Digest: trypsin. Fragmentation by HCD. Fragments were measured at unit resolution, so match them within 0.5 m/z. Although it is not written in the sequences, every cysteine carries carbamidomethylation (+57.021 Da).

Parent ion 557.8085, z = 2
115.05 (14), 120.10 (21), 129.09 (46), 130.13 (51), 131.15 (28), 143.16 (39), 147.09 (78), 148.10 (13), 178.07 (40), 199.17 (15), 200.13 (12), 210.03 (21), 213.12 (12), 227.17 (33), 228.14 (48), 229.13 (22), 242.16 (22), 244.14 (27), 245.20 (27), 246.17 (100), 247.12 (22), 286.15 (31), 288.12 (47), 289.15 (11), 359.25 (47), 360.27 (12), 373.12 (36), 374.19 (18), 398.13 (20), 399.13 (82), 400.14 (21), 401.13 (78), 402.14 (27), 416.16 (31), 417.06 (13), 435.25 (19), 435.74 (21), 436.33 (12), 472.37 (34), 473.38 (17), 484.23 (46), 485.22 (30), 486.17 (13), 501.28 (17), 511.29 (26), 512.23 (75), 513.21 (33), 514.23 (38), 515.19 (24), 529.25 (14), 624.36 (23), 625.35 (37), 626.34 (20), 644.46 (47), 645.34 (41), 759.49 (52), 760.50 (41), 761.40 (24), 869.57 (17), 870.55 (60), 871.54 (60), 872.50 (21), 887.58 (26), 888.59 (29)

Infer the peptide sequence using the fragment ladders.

Precursor m/z 557.8085 at 2+ works out to 1113.602 Da neutral mass.

y ladder from the C-terminus, baseline water + proton = 19.018:
y1 147.09: +128.07 = K/Q
y2 246.17: +99.08 = V
y3 359.25: +113.08 = L/I
y4 472.37: +113.12 = L/I
y6 644.46: +172.09 = a gap (could be A + T, or D + G, in either order)
y7 759.49: +115.03 = D
y8 887.58: +128.09 = K/Q
What is left from the last y ion to MH+: 227.03 = a gap (could be A + R, or K/Q + V, or L/I + N, in either order)

b ladder as read from the N-terminus, with a proton (1.007) as the base:
b? 115.05: +114.04 = a gap consistent with N, or G + G
b? 228.14: +113.09 = L/I

From these steps alone: [114.04]L(K/Q)D[172.09]LLV(K/Q). Leu and Ile weigh the same, so both are written L.

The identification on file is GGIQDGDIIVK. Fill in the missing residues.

114.04: GG, 114.043 by calculation
172.09: GD, 172.048 by calculation
The whole peptide comes to 1113.603 Da, against 1113.602 measured.

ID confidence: very strong
Assignments:
115.05	b_2
129.09	y_1-H2O
147.09	y_1
228.14	b_3
246.17	y_2
359.25	y_3
360.27	y_3 iso1
472.37	y_4
511.29	b_6-NH3
644.46	y_6
759.49	y_7
869.57	b_9 or y_8-H2O
887.58	y_8